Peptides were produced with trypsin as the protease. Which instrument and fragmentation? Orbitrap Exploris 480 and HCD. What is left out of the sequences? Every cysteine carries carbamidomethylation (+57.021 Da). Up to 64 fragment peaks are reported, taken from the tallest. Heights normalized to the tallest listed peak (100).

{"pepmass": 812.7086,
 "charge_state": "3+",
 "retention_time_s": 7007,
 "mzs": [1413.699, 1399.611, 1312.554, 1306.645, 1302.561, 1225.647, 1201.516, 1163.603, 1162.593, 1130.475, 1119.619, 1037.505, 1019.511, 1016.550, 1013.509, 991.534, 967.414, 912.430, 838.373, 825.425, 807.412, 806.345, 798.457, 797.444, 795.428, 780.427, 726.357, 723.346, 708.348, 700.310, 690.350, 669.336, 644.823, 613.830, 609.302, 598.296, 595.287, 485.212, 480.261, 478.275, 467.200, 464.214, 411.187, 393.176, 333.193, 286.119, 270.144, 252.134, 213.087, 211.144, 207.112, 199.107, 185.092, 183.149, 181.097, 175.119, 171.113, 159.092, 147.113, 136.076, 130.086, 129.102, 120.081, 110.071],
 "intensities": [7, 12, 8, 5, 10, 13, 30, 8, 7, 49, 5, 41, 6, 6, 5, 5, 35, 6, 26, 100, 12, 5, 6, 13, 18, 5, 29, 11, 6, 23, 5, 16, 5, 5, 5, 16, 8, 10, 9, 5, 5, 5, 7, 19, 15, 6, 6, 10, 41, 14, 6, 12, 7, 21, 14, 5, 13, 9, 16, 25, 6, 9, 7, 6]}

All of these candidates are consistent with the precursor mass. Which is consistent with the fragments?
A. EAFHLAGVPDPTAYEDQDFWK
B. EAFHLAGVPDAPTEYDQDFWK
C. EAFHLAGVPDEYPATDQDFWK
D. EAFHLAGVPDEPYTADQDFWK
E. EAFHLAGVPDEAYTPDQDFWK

A, sequence EAFHLAGVPDPTAYEDQDFWK.

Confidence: 99%
Fragment matches: {"147.113": "y1", "333.193": "y2", "480.261": "y3", "595.287": "y4", "723.346": "y5", "838.373": "y6", "967.414": "y7", "1130.475": "y8", "1201.516": "y9", "1302.561": "y10", "1399.611": "y11", "700.310": "y11^2", "806.345": "y13^2", "485.212": "b4", "598.296": "b5", "669.336": "b6", "726.357": "b7", "825.425": "b8", "1037.505": "b10", "1306.645": "b13", "129.102": "y1-18", "130.086": "y1-17", "467.200": "b4-18", "708.348": "b7-18", "807.412": "b8-18", "609.302": "b12-18^2", "644.823": "b13-18^2", "171.113": "PT-28 internal", "181.097": "PT-18 internal", "185.092": "PD-28 internal", "199.107": "PT internal", "213.087": "PD internal", "252.134": "PTA-18 internal", "270.144": "PTA internal", "411.187": "PDPT internal", "110.071": "immonium H", "120.081": "immonium F", "136.076": "immonium Y", "159.092": "immonium W"}